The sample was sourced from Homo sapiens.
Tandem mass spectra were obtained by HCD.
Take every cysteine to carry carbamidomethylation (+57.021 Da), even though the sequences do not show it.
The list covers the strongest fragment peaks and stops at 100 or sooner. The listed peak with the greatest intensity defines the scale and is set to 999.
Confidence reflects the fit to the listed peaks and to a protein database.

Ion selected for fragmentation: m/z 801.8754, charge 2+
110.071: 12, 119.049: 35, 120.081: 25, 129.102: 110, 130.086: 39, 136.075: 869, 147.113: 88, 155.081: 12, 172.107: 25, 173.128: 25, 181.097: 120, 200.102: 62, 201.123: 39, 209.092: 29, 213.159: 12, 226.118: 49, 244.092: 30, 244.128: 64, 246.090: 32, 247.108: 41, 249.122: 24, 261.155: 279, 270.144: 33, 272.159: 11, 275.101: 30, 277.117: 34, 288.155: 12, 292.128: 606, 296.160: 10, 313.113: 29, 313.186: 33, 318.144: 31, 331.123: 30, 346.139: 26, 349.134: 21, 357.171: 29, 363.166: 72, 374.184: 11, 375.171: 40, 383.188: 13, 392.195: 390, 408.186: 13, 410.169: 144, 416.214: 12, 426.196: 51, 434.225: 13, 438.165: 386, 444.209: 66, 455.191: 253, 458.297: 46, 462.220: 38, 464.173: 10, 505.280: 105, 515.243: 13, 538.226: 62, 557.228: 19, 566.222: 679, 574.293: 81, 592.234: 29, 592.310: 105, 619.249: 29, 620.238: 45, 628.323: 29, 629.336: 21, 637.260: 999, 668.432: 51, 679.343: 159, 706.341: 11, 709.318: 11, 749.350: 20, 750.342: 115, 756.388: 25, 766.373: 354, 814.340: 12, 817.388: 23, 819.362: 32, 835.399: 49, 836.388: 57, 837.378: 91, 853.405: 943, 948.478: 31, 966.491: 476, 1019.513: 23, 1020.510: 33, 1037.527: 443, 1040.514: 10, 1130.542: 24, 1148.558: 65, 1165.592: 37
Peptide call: (pyro)-QYYQALSSSSIMNK
How sure: 0.99
PTMs: cyclisation to pyroglutamate on the N-terminus; Chemical formula: C70H107N17O24S; Calculated monoisotopic mass: 1601.7396 Da; Matched intensity: 87%; Backbone bonds with an ion: 12 of 13; Protein match: Tropomodulin-1 (TMOD1, P28289); Location: 145-158; Taxon: Homo sapiens; Residues the ladder does not order: Q1-Y2
Fragment annotation:
129.102: y1-H2O
130.086: y1-NH3
136.075: imm. Y
147.113: y1
172.107: internal-QA-CO
173.128: internal-LS-CO
200.102: internal-QA
201.123: internal-LS
244.128: y2-NH3
246.090: internal-MN
247.108: a2
261.155: y2
270.144: internal-LSS-H2O
272.159: internal-ALS
275.101: b2
288.155: internal-LSS
292.128: internal-YQ
313.186: internal-QAL
349.134: internal-SSSS
363.166: internal-YQA
374.184: y3-H2O
375.171: y3-NH3
392.195: y3
410.169: a3
438.165: b3
455.191: internal-YYQ
505.280: y4
538.226: a4
566.222: b4
592.310: y5
619.249: b5-H2O
620.238: b5-NH3
637.260: b5
679.343: y6
749.350: y7-NH3
750.342: b6
766.373: y7
819.362: b7-H2O
835.399: y8-H2O
837.378: b7
853.405: y8
948.478: y9-H2O
966.491: y9
1019.513: y10-H2O
1037.527: y10
1148.558: y11-NH3
1165.592: y11